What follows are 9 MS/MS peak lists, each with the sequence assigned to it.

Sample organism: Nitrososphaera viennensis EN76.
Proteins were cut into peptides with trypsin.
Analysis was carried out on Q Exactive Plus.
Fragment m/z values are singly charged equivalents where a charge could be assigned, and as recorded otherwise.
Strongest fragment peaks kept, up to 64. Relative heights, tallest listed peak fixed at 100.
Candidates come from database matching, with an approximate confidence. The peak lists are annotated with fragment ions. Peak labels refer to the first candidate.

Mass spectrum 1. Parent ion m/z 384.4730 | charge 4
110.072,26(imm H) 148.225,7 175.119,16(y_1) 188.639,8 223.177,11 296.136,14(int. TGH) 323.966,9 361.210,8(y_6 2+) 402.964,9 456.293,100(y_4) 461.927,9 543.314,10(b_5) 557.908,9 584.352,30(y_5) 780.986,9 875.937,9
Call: KALTELTGHQPAIR [high, 90%]
Matched intensity: 72%
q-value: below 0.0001
Protein: Large ribosomal subunit protein uL5 (rpl5p, A0A060HM94)
Order not fixed by the main ion series: K1-E5, L6-G8, P11-I13

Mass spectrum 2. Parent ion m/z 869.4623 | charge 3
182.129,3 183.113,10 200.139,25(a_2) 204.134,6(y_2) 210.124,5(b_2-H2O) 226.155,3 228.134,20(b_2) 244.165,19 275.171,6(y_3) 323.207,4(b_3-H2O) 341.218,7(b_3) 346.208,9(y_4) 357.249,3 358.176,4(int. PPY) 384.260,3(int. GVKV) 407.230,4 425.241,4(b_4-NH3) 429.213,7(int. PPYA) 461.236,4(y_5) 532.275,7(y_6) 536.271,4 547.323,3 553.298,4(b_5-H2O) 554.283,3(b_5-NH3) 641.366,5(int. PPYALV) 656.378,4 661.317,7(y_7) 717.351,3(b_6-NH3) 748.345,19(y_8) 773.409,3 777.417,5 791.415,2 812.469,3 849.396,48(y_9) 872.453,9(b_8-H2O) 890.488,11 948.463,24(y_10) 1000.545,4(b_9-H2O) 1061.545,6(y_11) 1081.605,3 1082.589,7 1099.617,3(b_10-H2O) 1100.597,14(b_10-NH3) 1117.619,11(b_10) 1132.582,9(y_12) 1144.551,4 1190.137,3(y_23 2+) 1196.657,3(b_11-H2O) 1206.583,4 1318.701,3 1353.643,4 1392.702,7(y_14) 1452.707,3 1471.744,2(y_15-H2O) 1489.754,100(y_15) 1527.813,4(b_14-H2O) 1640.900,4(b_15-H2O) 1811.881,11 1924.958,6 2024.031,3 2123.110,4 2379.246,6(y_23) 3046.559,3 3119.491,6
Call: QVLTEYGVKVPPYALVTSEADAAGK [very high, 99%]
Matched intensity: 75%
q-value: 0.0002
Protein: CoA-binding protein (NVIE_003120, A0A060HMT2)
Order not fixed by the main ion series: Q1-V2, T4-V10, P12-Y13, G24-K25

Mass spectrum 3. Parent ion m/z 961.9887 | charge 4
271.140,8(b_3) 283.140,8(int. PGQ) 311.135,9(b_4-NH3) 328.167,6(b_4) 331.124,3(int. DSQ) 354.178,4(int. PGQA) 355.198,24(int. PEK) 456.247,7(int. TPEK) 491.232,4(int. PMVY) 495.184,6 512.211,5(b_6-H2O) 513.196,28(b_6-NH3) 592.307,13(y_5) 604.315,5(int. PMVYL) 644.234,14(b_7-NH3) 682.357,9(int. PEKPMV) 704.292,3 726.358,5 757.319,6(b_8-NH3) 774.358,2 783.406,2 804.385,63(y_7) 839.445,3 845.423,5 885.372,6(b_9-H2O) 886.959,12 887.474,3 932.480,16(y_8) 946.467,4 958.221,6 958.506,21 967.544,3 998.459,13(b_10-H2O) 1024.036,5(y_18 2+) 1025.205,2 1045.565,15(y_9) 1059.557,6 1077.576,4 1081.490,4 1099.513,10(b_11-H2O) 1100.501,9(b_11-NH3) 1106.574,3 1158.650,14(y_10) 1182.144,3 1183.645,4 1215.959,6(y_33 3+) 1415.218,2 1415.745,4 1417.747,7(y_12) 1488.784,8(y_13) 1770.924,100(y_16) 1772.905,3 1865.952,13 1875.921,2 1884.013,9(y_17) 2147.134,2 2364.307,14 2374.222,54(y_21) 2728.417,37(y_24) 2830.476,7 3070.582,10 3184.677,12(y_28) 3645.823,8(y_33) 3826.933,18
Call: QAAGSDMLEITPEKPMVYLPGQAC(cam)VLLKPDSQTTR [very high, 99%]
Matched intensity: 75%
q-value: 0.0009
Protein: Putative translation elongation factor EF Tu-like protein (NVIE_000500, A0A060HF29)
Order not fixed by the main ion series: Q1-A2, S5-M7, L8-T11, P12-K14, P15-V17, P20-Q22, C24-V25, P29-D30, S31-R35

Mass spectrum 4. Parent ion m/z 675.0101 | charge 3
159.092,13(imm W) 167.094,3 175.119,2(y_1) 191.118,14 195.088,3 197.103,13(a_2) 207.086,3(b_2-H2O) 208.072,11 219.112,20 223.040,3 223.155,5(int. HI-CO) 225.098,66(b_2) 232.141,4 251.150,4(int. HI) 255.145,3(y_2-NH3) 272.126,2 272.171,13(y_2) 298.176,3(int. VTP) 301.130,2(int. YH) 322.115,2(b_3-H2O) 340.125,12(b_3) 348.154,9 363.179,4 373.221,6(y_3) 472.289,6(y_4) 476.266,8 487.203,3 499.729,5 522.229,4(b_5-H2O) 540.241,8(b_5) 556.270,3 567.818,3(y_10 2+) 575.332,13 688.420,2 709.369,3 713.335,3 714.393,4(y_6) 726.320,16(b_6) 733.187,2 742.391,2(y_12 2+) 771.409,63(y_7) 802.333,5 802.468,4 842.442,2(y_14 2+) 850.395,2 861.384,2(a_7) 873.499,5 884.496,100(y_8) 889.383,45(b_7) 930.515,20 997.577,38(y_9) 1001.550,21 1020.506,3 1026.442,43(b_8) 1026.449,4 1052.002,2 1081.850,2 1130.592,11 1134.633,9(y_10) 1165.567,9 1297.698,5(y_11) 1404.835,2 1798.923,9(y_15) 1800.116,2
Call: SHDSLWYHILGNQVTPR [very high, 99%]
Matched intensity: 71%
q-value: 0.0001
Protein: Radical SAM domain protein (NVIE_028400, A0A060HKS1)
Order not fixed by the main ion series: S1-H2, S4-L5, N12-Q13

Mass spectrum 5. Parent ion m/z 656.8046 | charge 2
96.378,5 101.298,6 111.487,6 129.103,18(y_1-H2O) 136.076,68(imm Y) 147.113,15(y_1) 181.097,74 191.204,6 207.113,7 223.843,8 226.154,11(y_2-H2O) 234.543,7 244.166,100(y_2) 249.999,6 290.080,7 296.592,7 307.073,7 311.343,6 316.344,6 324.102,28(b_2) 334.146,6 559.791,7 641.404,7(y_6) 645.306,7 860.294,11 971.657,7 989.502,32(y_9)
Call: YC(cam)TSC(cam)GVQIPK [high, 90%]
Matched intensity: 59%
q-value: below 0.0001
Protein: Zinc-ribbon domain-containing protein (NVIE_018880, A0A060HRI8)
Order not fixed by the main ion series: Y1-C2, T3-C5, G6-I9

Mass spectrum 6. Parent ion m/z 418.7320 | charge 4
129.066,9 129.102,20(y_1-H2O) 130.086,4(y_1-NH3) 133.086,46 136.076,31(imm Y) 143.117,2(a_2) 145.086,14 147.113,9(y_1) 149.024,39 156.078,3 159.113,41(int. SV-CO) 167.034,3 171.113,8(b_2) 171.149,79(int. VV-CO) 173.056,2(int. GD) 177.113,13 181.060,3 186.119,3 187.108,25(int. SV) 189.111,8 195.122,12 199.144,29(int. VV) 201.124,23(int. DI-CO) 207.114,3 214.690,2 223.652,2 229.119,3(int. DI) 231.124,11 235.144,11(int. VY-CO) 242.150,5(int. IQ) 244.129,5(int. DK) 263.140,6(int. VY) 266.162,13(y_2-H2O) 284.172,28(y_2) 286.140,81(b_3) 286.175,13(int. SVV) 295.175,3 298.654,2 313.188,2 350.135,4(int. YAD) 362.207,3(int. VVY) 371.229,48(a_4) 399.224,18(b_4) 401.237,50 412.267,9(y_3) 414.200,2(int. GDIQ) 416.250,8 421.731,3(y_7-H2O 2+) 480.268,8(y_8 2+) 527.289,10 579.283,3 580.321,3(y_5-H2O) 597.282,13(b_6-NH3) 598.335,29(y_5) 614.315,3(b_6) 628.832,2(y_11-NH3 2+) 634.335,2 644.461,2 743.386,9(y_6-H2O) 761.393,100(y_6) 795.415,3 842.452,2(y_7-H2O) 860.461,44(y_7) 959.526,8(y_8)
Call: LGDIQSVVVYADKHK [very high, 99%]
Matched intensity: 75%
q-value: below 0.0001
Protein: Putative inosine-5'-monophosphate dehydrogenase (NVIE_023640, A0A060HJ75)
Order not fixed by the main ion series: L1-G2, Q5-S6, A11-D12

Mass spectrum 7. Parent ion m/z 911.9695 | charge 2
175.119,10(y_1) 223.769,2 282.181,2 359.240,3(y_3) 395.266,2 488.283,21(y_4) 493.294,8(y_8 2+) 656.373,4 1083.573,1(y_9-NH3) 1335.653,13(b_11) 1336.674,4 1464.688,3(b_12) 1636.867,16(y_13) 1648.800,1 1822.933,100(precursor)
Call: ADFFEIDRLIDELAR [high, 90%]
Matched intensity: 92%
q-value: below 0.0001
Protein: Uncharacterized protein (NVIE_028410, A0A060HPP9)
Order not fixed by the main ion series: A1-D2, F3-D7, R8-D11, L13-A14

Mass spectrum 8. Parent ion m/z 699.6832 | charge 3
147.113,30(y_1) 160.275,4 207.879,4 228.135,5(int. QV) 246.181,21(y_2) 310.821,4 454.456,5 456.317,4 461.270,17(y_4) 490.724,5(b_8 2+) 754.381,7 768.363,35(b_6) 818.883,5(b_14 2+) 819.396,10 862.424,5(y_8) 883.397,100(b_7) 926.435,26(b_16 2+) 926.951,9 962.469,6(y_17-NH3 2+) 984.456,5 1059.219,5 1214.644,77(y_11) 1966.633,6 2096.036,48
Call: RFSVYDDPVRASQDSQVK [high, 90%]
Matched intensity: 75%
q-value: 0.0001
Protein: UDP-N-acetyl-D-mannosamine dehydrogenase (NVIE_027330, A0A060HPE7)
Order not fixed by the main ion series: R1-D6, V9-R10, A11-D14, S15-Q16

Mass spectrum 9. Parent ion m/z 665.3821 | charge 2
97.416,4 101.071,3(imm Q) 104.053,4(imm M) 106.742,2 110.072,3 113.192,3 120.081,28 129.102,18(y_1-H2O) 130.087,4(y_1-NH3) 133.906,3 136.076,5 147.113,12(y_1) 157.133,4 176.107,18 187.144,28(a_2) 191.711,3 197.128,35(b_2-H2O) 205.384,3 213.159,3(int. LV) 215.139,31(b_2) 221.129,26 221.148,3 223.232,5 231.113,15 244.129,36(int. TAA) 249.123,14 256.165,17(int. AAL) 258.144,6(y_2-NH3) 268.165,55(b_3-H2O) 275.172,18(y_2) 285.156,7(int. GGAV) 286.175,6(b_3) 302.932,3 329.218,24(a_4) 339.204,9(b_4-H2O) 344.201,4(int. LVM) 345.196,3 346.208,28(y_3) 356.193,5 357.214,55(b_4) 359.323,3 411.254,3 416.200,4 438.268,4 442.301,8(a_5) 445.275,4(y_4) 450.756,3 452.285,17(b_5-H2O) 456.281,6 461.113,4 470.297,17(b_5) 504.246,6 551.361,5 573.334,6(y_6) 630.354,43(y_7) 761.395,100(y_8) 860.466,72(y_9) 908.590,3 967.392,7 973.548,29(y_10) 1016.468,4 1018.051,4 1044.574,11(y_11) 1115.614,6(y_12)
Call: LTAALVMGGAVAQK [very high, 99%]
Matched intensity: 78%
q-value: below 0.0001
Protein: Chorismate synthase (aroC, A0A060HMH8)
Order not fixed by the main ion series: L1-T2, G9-A10